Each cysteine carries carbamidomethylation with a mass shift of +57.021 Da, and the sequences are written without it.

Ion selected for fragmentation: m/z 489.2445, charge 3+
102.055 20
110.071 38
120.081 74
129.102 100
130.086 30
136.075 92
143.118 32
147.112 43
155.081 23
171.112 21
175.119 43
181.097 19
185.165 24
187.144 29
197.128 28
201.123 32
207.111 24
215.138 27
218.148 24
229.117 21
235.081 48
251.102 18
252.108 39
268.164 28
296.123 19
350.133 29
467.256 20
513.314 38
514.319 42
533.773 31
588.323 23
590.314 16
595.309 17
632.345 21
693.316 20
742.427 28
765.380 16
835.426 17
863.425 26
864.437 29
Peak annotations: 147.112 is y1 | 218.148 is y2 | 595.309 is y5 | 533.773 is y9^2+ | 590.314 is y10^2+ | 129.102 is y1-18 | 130.086 is y1-17 | 201.123 is y2-17 | 467.256 is y8-18^2+ | 102.055 is immonium E | 136.075 is immonium Y
ID: NGDLDEVKDYVAK
Confidence: 90%
Lower-ranked matches: n/a
Monoisotopic mass: 1464.7096 Da
Precursor error: +1.4 ppm
Matched intensity: 33%
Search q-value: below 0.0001
Species: Homo sapiens
Neutral mass: 1464.712 Da

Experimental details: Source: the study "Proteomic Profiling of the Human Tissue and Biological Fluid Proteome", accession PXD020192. Origin (species): Homo sapiens. Recorded for this sample: material: frontal cortex; clinical group: normal. Cleavage enzyme: trypsin. The instrument was Q Exactive HF, and the fragmentation method was HCD.